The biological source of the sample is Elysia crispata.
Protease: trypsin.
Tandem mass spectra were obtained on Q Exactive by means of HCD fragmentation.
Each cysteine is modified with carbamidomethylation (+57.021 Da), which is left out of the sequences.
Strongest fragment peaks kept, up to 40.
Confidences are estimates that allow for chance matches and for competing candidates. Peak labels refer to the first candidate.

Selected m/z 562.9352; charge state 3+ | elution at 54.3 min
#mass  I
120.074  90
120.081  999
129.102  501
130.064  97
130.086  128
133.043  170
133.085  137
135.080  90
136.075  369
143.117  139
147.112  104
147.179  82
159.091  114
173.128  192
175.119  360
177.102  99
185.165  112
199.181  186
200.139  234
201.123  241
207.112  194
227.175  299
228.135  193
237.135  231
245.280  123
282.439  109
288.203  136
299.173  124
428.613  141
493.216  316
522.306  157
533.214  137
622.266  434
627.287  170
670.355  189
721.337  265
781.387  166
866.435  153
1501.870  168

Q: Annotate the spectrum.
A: {"175.12": "y1 +R", "493.22": "y4 +GTC", "622.27": "y5 +E", "721.34": "y6 +V", "228.14": "b2 +NL", "299.17": "b3 +A", "781.39": "b7", "200.14": "a2", "120.08": "imm. F", "133.04": "imm. C(cam)"}

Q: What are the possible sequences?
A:
- NLAFFSTNAVEGTCR [0.99]

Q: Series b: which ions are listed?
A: b2, b3 and b7.

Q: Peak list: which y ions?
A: y1, y4, y5 and y6.